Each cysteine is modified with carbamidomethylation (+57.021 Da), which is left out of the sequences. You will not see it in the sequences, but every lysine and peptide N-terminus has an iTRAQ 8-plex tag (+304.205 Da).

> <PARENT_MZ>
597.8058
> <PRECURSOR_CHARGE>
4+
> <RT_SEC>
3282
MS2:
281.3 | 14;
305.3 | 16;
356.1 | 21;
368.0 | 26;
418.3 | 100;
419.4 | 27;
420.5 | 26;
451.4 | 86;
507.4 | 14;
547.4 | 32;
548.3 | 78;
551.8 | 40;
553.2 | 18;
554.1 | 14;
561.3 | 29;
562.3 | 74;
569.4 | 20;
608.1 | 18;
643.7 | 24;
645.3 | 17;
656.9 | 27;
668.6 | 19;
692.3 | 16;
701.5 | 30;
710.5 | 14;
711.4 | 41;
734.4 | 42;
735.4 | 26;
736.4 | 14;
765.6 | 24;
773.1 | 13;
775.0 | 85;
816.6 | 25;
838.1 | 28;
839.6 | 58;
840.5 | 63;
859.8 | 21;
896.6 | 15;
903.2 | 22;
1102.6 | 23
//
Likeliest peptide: DAGYEFDICFTSVQK - very high, 99%
PTMs: only the fixed ones
Error: +0.5 ppm
Share of listed intensity explained: 43%
Bonds covered: 8 of 14
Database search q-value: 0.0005
Source protein: Phosphoglycerate mutase 1 (Pgam1, P25113)
Location: 47-61
Residues whose order the peaks leave open: D1-G3, I8-C9, F10-T11, S12-Q14
Peak labels:
y(1)	451.4
y(4)	765.6
y(6)^2	507.4
y(9)^2	701.5
y(10)^2	775.0
y(11)^2	839.6
b(3)	548.3
b(4)	711.4
b(5)	840.5
b(7)	1102.6
b(7)^2	551.8
b(13)-18^2	896.6

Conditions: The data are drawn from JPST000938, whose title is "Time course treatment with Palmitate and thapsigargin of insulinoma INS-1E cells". Sample origin: Rattus rattus. The sample: material: INS-1E insulinoma cells; strain: INS-1E. Proteins were cut into peptides with trypsin. Tandem mass spectra were obtained on LTQ Orbitrap Velos by means of CID fragmentation. Fragment masses are of low resolution, good to about 0.5 m/z.